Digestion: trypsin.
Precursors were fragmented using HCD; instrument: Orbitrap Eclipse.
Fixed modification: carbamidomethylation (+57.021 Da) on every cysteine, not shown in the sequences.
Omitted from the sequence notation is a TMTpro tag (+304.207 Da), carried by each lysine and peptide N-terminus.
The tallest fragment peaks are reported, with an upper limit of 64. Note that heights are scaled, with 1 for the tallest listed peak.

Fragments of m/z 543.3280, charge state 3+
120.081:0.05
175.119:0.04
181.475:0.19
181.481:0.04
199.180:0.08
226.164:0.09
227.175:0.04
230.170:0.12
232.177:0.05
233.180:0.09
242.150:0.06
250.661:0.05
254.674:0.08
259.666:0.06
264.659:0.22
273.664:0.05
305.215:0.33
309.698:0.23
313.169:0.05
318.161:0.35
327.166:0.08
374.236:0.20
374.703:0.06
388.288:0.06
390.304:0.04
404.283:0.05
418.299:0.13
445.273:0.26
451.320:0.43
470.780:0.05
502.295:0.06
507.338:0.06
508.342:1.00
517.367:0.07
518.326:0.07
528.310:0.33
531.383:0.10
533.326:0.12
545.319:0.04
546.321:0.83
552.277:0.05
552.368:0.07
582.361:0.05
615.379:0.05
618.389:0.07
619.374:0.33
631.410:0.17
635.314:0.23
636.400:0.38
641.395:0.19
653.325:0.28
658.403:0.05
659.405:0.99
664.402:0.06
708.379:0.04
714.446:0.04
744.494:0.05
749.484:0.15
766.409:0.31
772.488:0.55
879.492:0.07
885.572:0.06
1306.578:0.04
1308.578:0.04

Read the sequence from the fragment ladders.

For precursor m/z 543.3280 and charge 3+: neutral mass 1626.962 Da.

y ladder, starting at 19.018 for water plus a proton, read from the C-terminus:
y1 451.320: +432.302 = K(+304.21)
y2 508.342: +57.022 = G
y3 636.400: +128.058 = Q
y4 749.484: +113.084 = L/I
Delta (MH+ - last y): 878.49 = residues left unassigned

Stepping through the b ions from the N-terminus, beginning from a proton (1.007):
b2 552.277: +551.270 = a mass that would fit C(+57.02) + S, after taking off the terminal +304.21
b3 653.325: +101.048 = T
b4 766.409: +113.084 = L/I
b5 879.492: +113.083 = L/I

Reading, N- to C-terminus: {551.270}TLLLQGK (unresolved stretches are given as masses). I and L are not distinguished.

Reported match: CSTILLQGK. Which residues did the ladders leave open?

The gap of 551.270 is (+304.21)-C(+57.02)S, calculated 551.270.
Total: 1626.962 Da calculated, 1626.962 Da from the precursor.

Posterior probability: 0.99
Identified fragments: {"y1^2": 226.164, "y2^2": 254.674, "whole tag": 305.215, "y1": 451.320, "y2": 508.342, "b2": 552.277, "y3-H2O": 618.389, "y3-NH3": 619.374, "b3-H2O": 635.314, "y3": 636.400, "b3": 653.325, "y4": 749.484, "b4": 766.409, "b5": 879.492}